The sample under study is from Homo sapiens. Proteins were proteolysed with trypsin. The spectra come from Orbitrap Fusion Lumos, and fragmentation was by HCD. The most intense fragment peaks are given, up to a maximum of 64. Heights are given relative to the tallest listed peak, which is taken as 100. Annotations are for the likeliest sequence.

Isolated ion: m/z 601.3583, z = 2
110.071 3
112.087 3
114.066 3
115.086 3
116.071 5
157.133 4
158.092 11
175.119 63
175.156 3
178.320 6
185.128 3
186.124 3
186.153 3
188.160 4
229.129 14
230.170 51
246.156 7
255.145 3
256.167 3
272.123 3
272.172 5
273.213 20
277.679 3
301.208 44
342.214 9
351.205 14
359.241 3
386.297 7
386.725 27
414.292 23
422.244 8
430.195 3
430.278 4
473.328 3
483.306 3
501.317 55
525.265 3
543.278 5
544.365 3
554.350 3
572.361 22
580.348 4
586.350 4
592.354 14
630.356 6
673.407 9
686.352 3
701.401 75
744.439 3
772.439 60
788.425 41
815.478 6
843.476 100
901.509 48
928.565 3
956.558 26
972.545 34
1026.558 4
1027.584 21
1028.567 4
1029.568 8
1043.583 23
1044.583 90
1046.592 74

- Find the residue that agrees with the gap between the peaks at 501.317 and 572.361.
  The interval measures 71.044 and matches alanine (A), residue mass 71.037.

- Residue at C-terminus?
  R (arginine).

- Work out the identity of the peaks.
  {"843.476": "b7", "701.401": "b5", "175.119": "y1", "772.439": "b6", "501.317": "b3", "230.170": "intact tag", "901.509": "y9", "301.208": "b1", "788.425": "y8", "956.558": "b8", "414.292": "b2", "572.361": "b4", "273.213": "a1", "229.129": "y2-NH3", "592.354": "precursor-H2O^2", "158.092": "y1-NH3", "342.214": "y3-NH3", "673.407": "a5", "386.297": "a2", "246.156": "y2", "815.478": "a7", "630.356": "y6", "157.133": "AL-CO internal", "430.278": "y4", "544.365": "a4", "928.565": "a8", "554.350": "b4-H2O", "185.128": "AL internal", "473.328": "a3", "359.241": "y3", "744.439": "a6", "483.306": "b3-H2O", "272.123": "AEA internal", "112.087": "Imm-R-NH3", "256.167": "AAL internal"}

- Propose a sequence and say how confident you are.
  [TMT6plex]-ALSAEAALAR, probability 0.99